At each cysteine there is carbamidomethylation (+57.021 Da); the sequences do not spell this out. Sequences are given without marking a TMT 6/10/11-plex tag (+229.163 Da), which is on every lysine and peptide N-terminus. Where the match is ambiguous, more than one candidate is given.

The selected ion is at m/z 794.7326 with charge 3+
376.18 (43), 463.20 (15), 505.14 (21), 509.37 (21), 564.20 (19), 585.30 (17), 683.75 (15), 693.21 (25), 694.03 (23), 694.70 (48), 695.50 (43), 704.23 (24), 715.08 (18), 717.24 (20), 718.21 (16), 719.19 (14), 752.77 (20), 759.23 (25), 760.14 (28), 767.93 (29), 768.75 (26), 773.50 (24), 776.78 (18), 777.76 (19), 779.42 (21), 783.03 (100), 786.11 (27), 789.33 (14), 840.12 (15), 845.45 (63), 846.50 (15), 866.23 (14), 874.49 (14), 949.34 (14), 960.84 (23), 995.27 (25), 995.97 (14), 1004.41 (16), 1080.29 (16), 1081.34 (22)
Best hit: YEGWLAGYQMNFETSK - secure
Mods: only the fixed ones
Precursor mass error: -0.3 ppm
Matched intensity: 28%
Cleavages seen: 8 of 15
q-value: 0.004
Protein: Non-selective voltage-gated ion channel VDAC1 (Vdac1, Q60932)
Position in protein: 159-174
Protein's organism: Mus musculus
Order not shown by the fragments: Y1-L5, G7-Y8, Q9-M10, N11-F12
Identified fragments:
y1: 376.18
y2: 463.20
y3: 564.20
b8^2+: 585.30
y4: 693.21
b10^2+: 715.08
y10^2+: 717.24
y11^2+: 752.77
b12^2+: 845.45
b6: 949.34
b14^2+: 960.84

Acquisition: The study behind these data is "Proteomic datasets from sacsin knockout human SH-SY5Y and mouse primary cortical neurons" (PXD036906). The specimen is from Mus musculus. The study asks how loss of sacsin, the protein mutated in the inherited cerebellar ataxia ARSACS, causes cellular deficits. Sacsin knockout and wild type human SH-SY5Y cells and mouse primary cortical neurons were profiled by proteome, phosphoproteome, kinome and surfaceome analyses. The single run here is a TMT-multiplexed primary neuron proteome search result that combines both genotypes. The digesting enzyme was trypsin. Peptides were fragmented with CID. Fragment tolerance: 0.5 m/z.